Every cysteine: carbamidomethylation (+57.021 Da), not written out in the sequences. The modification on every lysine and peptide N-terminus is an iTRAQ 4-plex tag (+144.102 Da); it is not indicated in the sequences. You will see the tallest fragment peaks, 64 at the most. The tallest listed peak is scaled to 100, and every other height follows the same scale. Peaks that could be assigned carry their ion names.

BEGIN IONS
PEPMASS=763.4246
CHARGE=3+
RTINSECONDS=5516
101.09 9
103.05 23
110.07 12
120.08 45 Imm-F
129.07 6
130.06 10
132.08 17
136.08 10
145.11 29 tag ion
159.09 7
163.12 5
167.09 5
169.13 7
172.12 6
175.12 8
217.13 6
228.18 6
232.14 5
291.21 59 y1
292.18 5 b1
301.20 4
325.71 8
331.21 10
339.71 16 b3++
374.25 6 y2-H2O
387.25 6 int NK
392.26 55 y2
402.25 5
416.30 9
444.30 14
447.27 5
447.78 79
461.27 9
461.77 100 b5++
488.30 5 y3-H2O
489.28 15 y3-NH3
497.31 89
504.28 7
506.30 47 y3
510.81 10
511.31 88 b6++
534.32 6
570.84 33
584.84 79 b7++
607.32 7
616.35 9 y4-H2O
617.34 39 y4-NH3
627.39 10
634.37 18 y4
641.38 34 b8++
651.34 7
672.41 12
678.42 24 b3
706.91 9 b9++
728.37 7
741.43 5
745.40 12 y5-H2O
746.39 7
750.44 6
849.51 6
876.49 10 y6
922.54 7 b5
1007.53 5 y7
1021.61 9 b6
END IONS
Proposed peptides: {"FNKPFVFLMIEQNTK": "90%"}
Modified residues: only the fixed ones
Share of listed intensity explained: 60%
From protein: Alpha-1-antitrypsin (SERPINA1, P01009)
Taxon: Homo sapiens

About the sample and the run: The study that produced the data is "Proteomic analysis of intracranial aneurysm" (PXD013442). This one is from Homo sapiens. Sample details: material: brain vessel tissue; groups in itraq mix: control and three intracranial aneurysm subgroups (pooled). enzyme=trypsin. Fragmentation: HCD; instrument: LTQ Orbitrap.